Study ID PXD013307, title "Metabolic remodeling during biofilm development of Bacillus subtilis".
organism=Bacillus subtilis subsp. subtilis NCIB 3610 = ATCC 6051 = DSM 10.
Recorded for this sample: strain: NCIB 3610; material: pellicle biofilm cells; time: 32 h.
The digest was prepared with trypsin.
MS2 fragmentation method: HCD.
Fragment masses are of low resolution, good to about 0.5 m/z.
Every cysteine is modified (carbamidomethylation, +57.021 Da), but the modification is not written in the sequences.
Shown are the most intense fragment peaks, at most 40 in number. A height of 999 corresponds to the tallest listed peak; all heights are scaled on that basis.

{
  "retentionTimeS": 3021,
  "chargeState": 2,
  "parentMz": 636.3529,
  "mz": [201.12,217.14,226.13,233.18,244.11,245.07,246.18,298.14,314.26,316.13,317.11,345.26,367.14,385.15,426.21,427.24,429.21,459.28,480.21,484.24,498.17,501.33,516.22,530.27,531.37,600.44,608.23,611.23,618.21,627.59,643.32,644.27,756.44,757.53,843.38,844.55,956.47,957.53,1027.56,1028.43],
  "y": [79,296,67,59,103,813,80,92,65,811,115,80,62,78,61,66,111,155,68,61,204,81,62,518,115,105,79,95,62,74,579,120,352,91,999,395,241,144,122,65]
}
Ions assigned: 345.26 (y(3)), 459.28 (y(4)), 530.27 (y(5)), 643.32 (y(6)), 756.44 (y(7)), 843.38 (y(8)), 956.47 (y(9)), 1027.56 (y(10)), 245.07 (b(2)), 316.13 (b(3)), 429.21 (b(4)), 516.22 (b(5)), 298.14 (b(3)-H2O), 498.17 (b(5)-H2O), 611.23 (b(6)-H2O), 217.14 (a(2)), 531.37 (y(5) 13C), 644.27 (y(6) 13C), 757.53 (y(7) 13C), 844.55 (y(8) 13C), 957.53 (y(9) 13C), 1028.43 (y(10) 13C)
Proposed sequence: DEALSLIANGLR (prob. 0.99)
Modifications: none
Molecular formula: C54H94N16O19
Calculated mass: 1270.6881 Da
Mass error: +2.5 ppm
Share of listed intensity explained: 83%
Source protein: Gamma-glutamyl phosphate reductase (proA, P39821)
Species: Bacillus subtilis
Neutral mass: 1270.691 Da
Residues the ladder does not order: D1-E2, G10-R12